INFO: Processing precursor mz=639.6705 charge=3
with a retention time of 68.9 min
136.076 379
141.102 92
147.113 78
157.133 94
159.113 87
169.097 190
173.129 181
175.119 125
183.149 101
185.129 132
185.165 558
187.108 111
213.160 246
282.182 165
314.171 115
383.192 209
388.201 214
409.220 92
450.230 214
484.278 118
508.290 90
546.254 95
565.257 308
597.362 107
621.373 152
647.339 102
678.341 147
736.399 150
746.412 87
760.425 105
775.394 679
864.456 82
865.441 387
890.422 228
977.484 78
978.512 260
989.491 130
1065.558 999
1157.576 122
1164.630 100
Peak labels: [(175.119, "y1 +R"), (450.230, "y4 +STS"), (565.257, "y5 +D"), (678.341, "y6 +L"), (775.394, "y7 +P"), (388.201, "y7++"), (890.422, "y8 +D"), (989.491, "y9 +V"), (1157.576, "y11 +PA"), (185.129, "b2 +IA"), (314.171, "b3 +E"), (484.278, "b5 +LG"), (597.362, "b6 +I"), (760.425, "b7 +Y"), (157.133, "a2"), (141.102, "int PA-CO"), (169.097, "int PA"), (383.192, "int PAVD"), (136.076, "immonium Y")]
Peptide call: IAELGIYPAVDPLDSTSR [almost certain]
Calculated monoisotopic mass: 1915.9891 Da
Intensity explained: 47%
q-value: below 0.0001
Observed mass: 1915.990 Da

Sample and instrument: The sample was taken from Maribacter sp. MAR_2009_72. Sample conditions: strain: MAR_2009_72 (DSM 29384); material: cells; medium: HaHa_100V with 0.3 g/L casamino acids; treatment: galactose; dose: 2 g/L; time: harvest at OD600 0.25. The digesting enzyme was trypsin. The peptide ions were fragmented by HCD; the mass spectrometer was Q Exactive HF.